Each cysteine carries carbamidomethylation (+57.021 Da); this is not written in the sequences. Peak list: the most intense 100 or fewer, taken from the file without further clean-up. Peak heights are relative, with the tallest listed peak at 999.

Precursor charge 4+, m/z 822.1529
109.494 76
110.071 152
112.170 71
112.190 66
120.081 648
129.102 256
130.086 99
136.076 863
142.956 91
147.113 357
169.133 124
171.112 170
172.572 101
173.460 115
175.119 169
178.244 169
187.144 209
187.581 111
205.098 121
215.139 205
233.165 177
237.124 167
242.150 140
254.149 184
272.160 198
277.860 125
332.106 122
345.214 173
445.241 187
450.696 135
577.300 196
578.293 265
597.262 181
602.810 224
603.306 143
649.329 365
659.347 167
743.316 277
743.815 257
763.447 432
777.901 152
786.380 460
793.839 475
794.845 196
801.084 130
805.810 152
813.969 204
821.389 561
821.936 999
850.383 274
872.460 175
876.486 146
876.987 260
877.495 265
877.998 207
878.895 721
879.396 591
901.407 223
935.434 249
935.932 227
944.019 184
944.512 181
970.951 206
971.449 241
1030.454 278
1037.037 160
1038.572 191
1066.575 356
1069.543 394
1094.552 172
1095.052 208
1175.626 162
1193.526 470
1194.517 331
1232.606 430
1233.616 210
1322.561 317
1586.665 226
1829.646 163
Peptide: FGVSLGHTVGNYLALGLTYEYEDHASTNTR - high
Modifications: none | Elemental formula: C146H217N39O48 | Theoretical neutral mass: 3284.5738 Da | Precursor mass error: +2.6 ppm | Explained intensity: 53% | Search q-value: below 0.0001
Peaks accounted for: 110.071 Imm-H, 120.081 Imm-F, 136.076 Imm-Y, 171.112 internal LG, 175.119 y1+, 187.144 internal LT-CO, 205.098 b2+, 215.139 internal LT, 237.124 y4-H2O++, 242.150 internal ALG, 254.149 internal GLT-H2O, 272.160 internal GLT, 578.293 y5+, 597.262 y10++, 649.329 y6+, 743.316 y12++, 743.815 y12++ isotope, 786.380 y7+, 793.839 y13++, 850.383 y14++, 878.895 y15++, 879.396 y15++ isotope, 901.407 y8+, 935.434 y16++, 935.932 y16++ isotope, 970.951 y17++, 971.449 y17++ isotope, 1030.454 y9+, 1069.543 b11+, 1193.526 y10+, 1232.606 b12+, 1233.616 b12+ isotope, 1322.561 y11+, 1586.665 y13+

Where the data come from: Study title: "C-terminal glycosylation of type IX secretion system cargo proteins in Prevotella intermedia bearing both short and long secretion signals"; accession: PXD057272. Sample organism: Prevotella intermedia ATCC 25611 = DSM 20706. The sample: strain: ATCC 25611; medium: brain-heart infusion and tryptic soy broth with hemin, vitamin K and cysteine; time: 24 h growth. Proteins were proteolysed with trypsin. The experiment used Orbitrap Fusion Lumos as its mass spectrometer.